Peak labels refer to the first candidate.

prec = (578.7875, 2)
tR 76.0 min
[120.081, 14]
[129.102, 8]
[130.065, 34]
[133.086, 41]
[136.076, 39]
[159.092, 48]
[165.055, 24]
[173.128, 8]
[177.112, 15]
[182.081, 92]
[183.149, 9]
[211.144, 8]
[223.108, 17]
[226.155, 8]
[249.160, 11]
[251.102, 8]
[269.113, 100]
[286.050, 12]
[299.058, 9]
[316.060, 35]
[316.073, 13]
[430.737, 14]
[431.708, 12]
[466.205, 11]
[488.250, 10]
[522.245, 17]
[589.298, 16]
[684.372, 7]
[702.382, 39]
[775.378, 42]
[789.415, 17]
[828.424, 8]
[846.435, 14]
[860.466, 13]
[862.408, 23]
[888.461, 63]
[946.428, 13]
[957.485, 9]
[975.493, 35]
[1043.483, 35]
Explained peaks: [(182.081, "y1+ +Y"), (269.113, "y2+ +S"), (946.428, "y7+"), (1043.483, "y8+ +P"), (522.245, "y8++"), (211.144, "b2+ +LP"), (702.382, "b6+"), (888.461, "b7+ +W"), (975.493, "b8+ +S"), (488.250, "b8++"), (251.102, "y2-H2O+"), (684.372, "b6-H2O+"), (957.485, "b8-H2O+"), (183.149, "a2+"), (860.466, "a7+"), (226.155, "int(PK)"), (589.298, "int(PKDTF)"), (775.378, "int(PKDTFW)"), (120.081, "F immonium"), (136.076, "Y immonium"), (159.092, "W immonium")]
Putative peptide: LPKDTFWSY (confident, 99%)
Modifications: none
Molecular formula: C57H77N11O15
Theoretical neutral mass: 1155.5601 Da
Mass error: +0.3 ppm
Matched intensity: 66%
Cleavages seen: 5 of 8
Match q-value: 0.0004
Observed mass: 1155.560 Da
Residues whose order the peaks leave open: K3-F6

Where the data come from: The sample was prepared from Homo sapiens. Recorded for this sample: extract: HLA-I bound peptides (immunoprecipitation). No protease was used to prepare these peptides. Spectra were acquired by HCD fragmentation; the instrument was Orbitrap Fusion Lumos.